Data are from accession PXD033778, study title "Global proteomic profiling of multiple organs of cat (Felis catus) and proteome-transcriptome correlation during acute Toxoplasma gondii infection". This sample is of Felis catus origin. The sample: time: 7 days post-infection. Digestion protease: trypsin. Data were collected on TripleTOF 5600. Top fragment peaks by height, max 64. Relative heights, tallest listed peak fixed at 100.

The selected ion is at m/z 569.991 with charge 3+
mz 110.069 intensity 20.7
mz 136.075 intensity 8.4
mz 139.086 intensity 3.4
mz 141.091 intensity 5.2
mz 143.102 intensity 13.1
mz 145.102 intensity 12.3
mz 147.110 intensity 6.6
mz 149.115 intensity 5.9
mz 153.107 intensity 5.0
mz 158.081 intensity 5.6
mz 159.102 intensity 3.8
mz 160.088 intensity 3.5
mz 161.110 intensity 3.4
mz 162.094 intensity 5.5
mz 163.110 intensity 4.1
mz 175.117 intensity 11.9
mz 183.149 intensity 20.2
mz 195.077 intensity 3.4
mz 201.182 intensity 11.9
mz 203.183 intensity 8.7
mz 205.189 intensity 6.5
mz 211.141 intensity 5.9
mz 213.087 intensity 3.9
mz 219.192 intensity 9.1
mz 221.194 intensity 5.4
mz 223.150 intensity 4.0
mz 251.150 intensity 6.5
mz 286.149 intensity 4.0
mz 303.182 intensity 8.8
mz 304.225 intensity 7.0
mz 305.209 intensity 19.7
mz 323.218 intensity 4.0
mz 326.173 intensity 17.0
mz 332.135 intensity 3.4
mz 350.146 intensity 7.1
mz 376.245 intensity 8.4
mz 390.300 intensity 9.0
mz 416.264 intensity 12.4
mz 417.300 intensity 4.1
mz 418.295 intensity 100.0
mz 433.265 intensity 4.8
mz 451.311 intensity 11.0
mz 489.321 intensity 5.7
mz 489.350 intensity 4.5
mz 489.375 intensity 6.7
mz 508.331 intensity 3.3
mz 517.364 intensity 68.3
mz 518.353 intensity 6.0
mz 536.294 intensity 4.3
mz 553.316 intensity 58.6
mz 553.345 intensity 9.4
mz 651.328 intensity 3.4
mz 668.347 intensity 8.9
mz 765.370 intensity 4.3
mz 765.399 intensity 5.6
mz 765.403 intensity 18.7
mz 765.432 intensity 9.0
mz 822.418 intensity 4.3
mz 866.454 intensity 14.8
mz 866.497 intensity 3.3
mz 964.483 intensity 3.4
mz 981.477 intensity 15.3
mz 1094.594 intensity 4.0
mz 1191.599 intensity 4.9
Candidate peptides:
1. (itraq8)-LVPIDTPDHLQR (firm, 99%)
Modifications: an iTRAQ 8-plex tag on the N-terminus; Elemental formula: C69[13C]7H126N21[15N]O22; Matched intensity: 57%; Cleavages seen: 10 of 11; From protein: HECT domain E3 ubiquitin protein ligase 3 (HECTD3, A0ABI7ZUM2); Protein's organism: Felis catus; Neutral mass: 1706.951 Da; Residues the ladder does not order: P3-I4
Fragment annotation:
y1	175.117
y2	303.182
y3	416.264
y4	553.316
y5	668.347
y6	765.399
y7	866.454
y8	981.477
y10	1191.599
b1	418.295
b2	517.364
y2-NH3	286.149
y4-NH3	536.294
y5-NH3	651.328
a1	390.300
a2	489.375
int(PD)	213.087
int(HL)	251.150
int(PID)	326.173
int(PDH)	350.146
immonium H	110.069